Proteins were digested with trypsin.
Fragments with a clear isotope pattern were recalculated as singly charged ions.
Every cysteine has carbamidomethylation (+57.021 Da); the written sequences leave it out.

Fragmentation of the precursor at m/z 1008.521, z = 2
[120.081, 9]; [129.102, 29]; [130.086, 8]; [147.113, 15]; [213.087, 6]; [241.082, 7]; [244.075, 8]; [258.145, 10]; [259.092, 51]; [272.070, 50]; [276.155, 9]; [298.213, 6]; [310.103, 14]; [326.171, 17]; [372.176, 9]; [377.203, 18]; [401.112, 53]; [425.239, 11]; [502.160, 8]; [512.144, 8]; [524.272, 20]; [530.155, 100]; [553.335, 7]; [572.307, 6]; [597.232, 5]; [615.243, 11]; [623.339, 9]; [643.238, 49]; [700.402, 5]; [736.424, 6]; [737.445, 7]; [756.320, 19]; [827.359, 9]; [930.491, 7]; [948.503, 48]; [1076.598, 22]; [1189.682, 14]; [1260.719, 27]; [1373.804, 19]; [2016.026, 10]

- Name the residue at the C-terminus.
  Lysine, symbol K.

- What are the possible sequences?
  #1 [-17.0265]-QCEEIIALKPDIVFTEK 99%

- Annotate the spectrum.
    120.081 imm(F)
  129.102 y1-H2O
  130.086 y1-NH3
  147.113 y1
  213.087 internal PD
  241.082 internal EE-H2O
  244.075 a2
  258.145 y2-H2O
  259.092 internal EE
  272.070 b2
  276.155 y2
  298.213 internal IIA
  326.171 internal PDI
  372.176 internal EEI
  377.203 y3
  401.112 b3
  425.239 internal PDIV
  502.160 a4
  512.144 b4-H2O
  524.272 y4
  530.155 b4
  572.307 internal PDIVF
  615.243 a5
  623.339 y5
  643.238 b5
  736.424 y6
  756.320 b6
  827.359 b7
  930.491 y8-H2O
  948.503 y8
  1076.598 y9
  1189.682 y10
  1260.719 y11
  1373.804 y12
  2016.026 precursor